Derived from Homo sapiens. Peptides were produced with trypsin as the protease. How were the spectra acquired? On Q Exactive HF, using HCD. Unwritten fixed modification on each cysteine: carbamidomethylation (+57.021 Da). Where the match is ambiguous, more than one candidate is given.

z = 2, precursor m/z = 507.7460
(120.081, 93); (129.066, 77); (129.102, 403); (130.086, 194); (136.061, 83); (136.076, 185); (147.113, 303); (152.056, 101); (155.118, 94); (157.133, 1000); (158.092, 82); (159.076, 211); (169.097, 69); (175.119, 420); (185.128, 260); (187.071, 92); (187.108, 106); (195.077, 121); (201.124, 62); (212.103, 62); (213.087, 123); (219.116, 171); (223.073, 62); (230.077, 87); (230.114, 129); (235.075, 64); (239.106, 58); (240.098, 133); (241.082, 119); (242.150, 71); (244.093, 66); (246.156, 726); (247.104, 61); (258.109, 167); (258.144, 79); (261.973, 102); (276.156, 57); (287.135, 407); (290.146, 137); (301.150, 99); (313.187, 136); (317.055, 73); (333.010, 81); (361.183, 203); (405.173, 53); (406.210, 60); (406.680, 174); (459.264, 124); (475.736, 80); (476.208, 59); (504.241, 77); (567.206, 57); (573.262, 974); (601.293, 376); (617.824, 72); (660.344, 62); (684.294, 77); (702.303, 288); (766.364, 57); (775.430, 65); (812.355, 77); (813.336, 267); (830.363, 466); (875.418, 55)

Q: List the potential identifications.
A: AIQEPDDAR - almost certain, 99%

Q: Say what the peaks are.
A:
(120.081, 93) unassigned; (129.066, 77) unassigned; (129.102, 403) unassigned; (130.086, 194) unassigned; (136.061, 83) unassigned; (136.076, 185) unassigned; (147.113, 303) unassigned; (152.056, 101) unassigned; (155.118, 94) unassigned; (157.133, 1000) a2; (158.092, 82) y1-NH3; (159.076, 211) internal-DA-CO; (169.097, 69) unassigned; (175.119, 420) y1; (185.128, 260) b2; (187.071, 92) internal-DA; (187.108, 106) unassigned; (195.077, 121) unassigned; (201.124, 62) unassigned; (212.103, 62) unassigned; (213.087, 123) internal-PD; (219.116, 171) unassigned; (223.073, 62) unassigned; (230.077, 87) unassigned; (230.114, 129) internal-QE-CO; (235.075, 64) unassigned; (239.106, 58) unassigned; (240.098, 133) internal-QE-H2O; (241.082, 119) unassigned; (242.150, 71) internal-IQ; (244.093, 66) unassigned; (246.156, 726) y2; (247.104, 61) unassigned; (258.109, 167) internal-QE; (258.144, 79) unassigned; (261.973, 102) unassigned; (276.156, 57) unassigned; (287.135, 407) y5++; (290.146, 137) unassigned; (301.150, 99) unassigned; (313.187, 136) b3; (317.055, 73) unassigned; (333.010, 81) unassigned; (361.183, 203) y3; (405.173, 53) unassigned; (406.210, 60) unassigned; (406.680, 174) y7-H2O++; (459.264, 124) unassigned; (475.736, 80) unassigned; (476.208, 59) y4; (504.241, 77) unassigned; (567.206, 57) unassigned; (573.262, 974) y5; (601.293, 376) unassigned; (617.824, 72) unassigned; (660.344, 62) unassigned; (684.294, 77) y6-H2O; (702.303, 288) y6; (766.364, 57) unassigned; (775.430, 65) unassigned; (812.355, 77) y7-H2O; (813.336, 267) y7-NH3; (830.363, 466) y7; (875.418, 55) unassigned